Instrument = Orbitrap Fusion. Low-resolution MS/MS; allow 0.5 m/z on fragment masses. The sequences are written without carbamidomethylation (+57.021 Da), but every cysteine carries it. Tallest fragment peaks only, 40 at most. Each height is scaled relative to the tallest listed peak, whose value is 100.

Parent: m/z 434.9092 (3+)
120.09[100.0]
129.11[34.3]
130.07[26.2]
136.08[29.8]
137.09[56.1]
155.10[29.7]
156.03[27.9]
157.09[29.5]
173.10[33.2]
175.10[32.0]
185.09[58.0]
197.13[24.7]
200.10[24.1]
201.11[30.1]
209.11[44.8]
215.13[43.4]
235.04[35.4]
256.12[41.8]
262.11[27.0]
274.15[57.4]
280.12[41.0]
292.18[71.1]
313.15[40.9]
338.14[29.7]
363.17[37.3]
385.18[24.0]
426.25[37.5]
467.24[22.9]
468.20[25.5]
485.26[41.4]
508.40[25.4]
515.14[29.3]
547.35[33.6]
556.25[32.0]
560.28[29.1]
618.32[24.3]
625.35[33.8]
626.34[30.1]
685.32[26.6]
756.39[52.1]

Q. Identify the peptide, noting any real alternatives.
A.
- K[Label:13C(6)15N(2)]SNFAEALAAHK[Label:13C(6)15N(2)] (confidence 99%)

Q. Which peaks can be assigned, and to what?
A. {"y1": 155.10, "y2": 292.18, "y3": 363.17, "y5": 547.35, "y6": 618.32, "b3": 338.14, "b4": 485.26, "b5": 556.25, "b6": 685.32, "b7": 756.39, "y1-H2O": 137.09, "b4-H2O": 467.24, "b4-NH3": 468.20, "y2-H2O or y5++": 274.15, "immonium F": 120.09}